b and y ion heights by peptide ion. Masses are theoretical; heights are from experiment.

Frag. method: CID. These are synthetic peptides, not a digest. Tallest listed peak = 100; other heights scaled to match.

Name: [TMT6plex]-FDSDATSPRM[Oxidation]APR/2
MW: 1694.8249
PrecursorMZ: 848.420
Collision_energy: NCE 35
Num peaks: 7
492.266 45 b2
501.761 9 y9++
602.791 45 y11++
694.325 100 b4
830.430 36 y7
1002.515 45 y9
1204.574 18 y11

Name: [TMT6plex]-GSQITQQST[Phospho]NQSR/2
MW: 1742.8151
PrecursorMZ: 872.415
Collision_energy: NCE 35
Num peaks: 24
262.151 3 y2
287.192 1 b1
374.224 6 b2
390.210 10 y3
502.282 27 b3
504.252 100 y4
514.711 1 y8++
565.235 1 y9++
615.366 30 b4
685.266 4 y5
685.807 5 y11++
716.414 24 b5
772.299 18 y6
844.473 33 b6
900.357 1 y7
972.531 41 b7
1059.563 23 b8
1129.463 17 y9
1240.577 2 b9
1242.547 6 y10
1354.620 5 b10
1457.638 3 y12
1482.679 7 b11
1569.711 3 b12

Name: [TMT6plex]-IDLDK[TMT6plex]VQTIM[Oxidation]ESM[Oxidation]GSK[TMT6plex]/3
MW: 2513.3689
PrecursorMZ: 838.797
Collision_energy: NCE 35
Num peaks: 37
343.254 10 b1
376.276 19 y1
377.702 4 y5++
442.223 3 y6++
458.281 31 b2
463.308 8 y2
515.741 1 y7++
520.329 26 y3
522.329 12 b5++
571.365 2 b3
572.283 13 y8++
622.807 6 y9++
635.892 24 b7++
667.365 12 y4
686.392 100 b4
736.370 6 y11++
742.958 43 b9++
754.397 25 y5
880.997 20 b11++
883.439 45 y6
914.999 46 y12++
924.513 19 b12++
972.513 4 y13++
998.031 25 b13++
1026.542 6 b14++
1029.055 9 y14++
1030.475 18 y7
1043.650 3 b5
1070.057 28 b15++
1086.568 11 y15++
1142.719 12 b6
1143.559 15 y8
1244.606 6 y9
1270.777 4 b7
1371.825 2 b8
1372.665 3 y10
1484.909 4 b9

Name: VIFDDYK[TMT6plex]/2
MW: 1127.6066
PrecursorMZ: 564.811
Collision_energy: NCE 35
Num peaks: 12
213.160 20 b2
360.228 10 b3
376.276 63 y1
458.734 100 y5++
475.255 24 b4
515.276 13 y6++
539.339 38 y2
590.282 20 b5
654.366 28 y3
753.345 20 b6
769.393 39 y4
916.461 87 y5

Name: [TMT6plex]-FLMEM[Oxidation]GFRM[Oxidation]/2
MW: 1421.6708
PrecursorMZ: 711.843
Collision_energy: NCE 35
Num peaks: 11
377.239 30 b1
490.323 30 b2
621.363 30 b3
629.320 100 b8++
673.280 30 y5
750.406 80 b4
897.441 10 b5
933.363 20 y7
954.463 10 b6
1046.447 20 y8
1101.531 20 b7

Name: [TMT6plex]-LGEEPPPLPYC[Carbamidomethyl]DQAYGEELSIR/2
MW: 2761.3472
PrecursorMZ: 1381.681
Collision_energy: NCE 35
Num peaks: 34
400.276 3 b2
488.319 6 y4
529.318 40 b3
617.362 9 y5
640.810 2 y11++
658.361 100 b4
746.404 3 y6
755.414 24 b5
803.426 12 y7
850.883 7 y14++
852.466 7 b6
907.425 2 y15++
949.519 3 b7
955.951 3 y16++
966.489 16 y8
1004.478 31 y17++
1037.526 12 y9
1053.004 55 y18++
1062.603 34 b8
1117.525 2 y19++
1165.585 78 y10
1210.557 1 y21++
1280.612 9 y11
1322.719 4 b10
1440.642 10 y12
1482.750 2 b11
1597.777 37 b12
1603.706 4 y13
1700.758 87 y14
1725.836 4 b13
1796.873 4 b14
1813.843 4 y15
1910.895 24 y16
1959.936 4 b15

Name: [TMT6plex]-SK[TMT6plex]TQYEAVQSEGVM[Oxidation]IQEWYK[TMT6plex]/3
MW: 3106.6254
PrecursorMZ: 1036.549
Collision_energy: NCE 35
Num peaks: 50
376.276 52 y1
427.734 2 y4++
452.287 2 b4++
491.763 6 y5++
533.818 4 b5++
539.339 33 y2
598.340 25 b6++
633.858 52 b7++
671.357 4 y8++
674.460 6 b2
683.393 50 b8++
699.868 2 y9++
725.418 58 y3
747.422 44 b9++
764.389 6 y10++
775.508 6 b3
790.938 35 b10++
807.905 10 y11++
854.461 42 y4
855.459 75 b11++
871.935 12 y12++
883.970 71 b12++
903.566 10 b4
921.469 10 y13++
933.504 100 b13++
956.987 10 y14++
982.520 67 y5
1007.022 60 b14++
1021.509 6 y15++
1063.564 33 b15++
1066.630 6 b5
1095.604 42 y6
1103.040 4 y16++
1127.593 33 b16++
1192.114 40 b17++
1195.672 10 b6
1242.639 31 y7
1266.709 12 b7
1285.154 31 b18++
1341.707 10 y8
1365.778 27 b8
1366.686 46 b19++
1398.729 27 y9
1493.836 12 b9
1527.771 6 y10
1580.868 6 b10
1614.803 10 y11
1709.911 8 b11
1742.862 4 y12
1866.001 2 b13

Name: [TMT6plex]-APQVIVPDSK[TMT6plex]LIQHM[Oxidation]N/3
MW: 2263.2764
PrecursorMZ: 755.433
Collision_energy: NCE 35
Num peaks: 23
273.110 2 y4++
280.096 3 y2
301.207 8 b1
417.155 10 y3
526.319 8 b3
545.214 3 y4
608.339 15 y8++
625.387 24 b4
658.298 3 y5
714.379 15 y10++
738.471 18 b5
763.914 3 y11++
771.382 5 y6
804.000 18 b11++
820.456 3 y12++
837.540 31 b6
860.542 48 b12++
869.990 2 y13++
924.572 100 b13++
982.545 23 y15++
993.101 27 b14++
1049.619 21 b8
1427.751 8 y10

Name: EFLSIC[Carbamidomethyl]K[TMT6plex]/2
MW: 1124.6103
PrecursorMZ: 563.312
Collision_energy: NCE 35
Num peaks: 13
277.118 8 b2
368.715 5 y4++
376.276 20 y1
390.202 6 b3
425.257 16 y5++
477.234 6 b4
498.791 2 y6++
536.306 100 y2
590.318 10 b5
649.390 18 y3
736.422 25 y4
750.349 3 b6
849.507 4 y5